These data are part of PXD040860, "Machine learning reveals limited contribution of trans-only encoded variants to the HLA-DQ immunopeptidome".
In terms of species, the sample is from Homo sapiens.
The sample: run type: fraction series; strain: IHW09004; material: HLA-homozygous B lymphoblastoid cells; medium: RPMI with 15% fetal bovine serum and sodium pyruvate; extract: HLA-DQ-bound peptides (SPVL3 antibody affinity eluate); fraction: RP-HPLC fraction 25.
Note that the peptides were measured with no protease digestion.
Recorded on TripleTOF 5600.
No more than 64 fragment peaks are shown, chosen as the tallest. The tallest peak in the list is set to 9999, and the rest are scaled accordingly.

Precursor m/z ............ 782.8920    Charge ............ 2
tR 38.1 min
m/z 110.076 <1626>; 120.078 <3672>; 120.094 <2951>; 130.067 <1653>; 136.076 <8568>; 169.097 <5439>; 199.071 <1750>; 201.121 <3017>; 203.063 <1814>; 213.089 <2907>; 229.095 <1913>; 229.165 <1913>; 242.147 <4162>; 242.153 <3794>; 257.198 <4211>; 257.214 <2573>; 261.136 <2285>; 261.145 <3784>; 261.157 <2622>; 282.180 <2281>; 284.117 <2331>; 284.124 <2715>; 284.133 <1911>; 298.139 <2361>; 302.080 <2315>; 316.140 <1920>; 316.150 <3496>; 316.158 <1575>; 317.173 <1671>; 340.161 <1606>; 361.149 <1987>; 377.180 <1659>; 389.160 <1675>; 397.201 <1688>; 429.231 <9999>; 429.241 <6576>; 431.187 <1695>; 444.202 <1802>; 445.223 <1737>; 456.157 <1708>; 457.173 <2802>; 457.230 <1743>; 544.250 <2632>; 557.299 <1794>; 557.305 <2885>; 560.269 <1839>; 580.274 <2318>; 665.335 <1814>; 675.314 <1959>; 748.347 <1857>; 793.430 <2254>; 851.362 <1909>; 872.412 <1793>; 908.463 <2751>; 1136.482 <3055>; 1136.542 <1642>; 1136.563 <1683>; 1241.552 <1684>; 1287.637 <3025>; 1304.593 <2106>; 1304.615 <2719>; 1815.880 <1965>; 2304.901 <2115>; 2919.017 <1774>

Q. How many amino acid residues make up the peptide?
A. 14 residues in total.

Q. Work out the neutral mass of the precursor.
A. Taking the proton mass 1.00728 off the m/z and then multiplying by 2 gives 1563.769 Da.

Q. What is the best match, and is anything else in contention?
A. SDLQLSTYLDPALE
Confidence: 0.99
Other candidates: -

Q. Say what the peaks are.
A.
261.145	y2
429.231	y4
544.250	y5
203.063	b2
316.150	b3
444.202	b4
557.299	b5
908.463	b8
1136.542	b10
1304.615	b12
298.139	b3-H2O
1287.637	b12-NH3
282.180	int(PAL)
284.124	int(DPA)
397.201	int(LDPA)
136.076	imm(Y)

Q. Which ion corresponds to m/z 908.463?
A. m/z 908.463 is assigned as b8, that is, the first 8 residues (SDLQLSTY), charge 1+.

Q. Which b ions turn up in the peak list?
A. b2, b3, b4, b5, b8, b10 and b12.

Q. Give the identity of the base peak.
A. The identity of the m/z 429.231 peak is y4: the last 4 residues (PALE), charge 1+.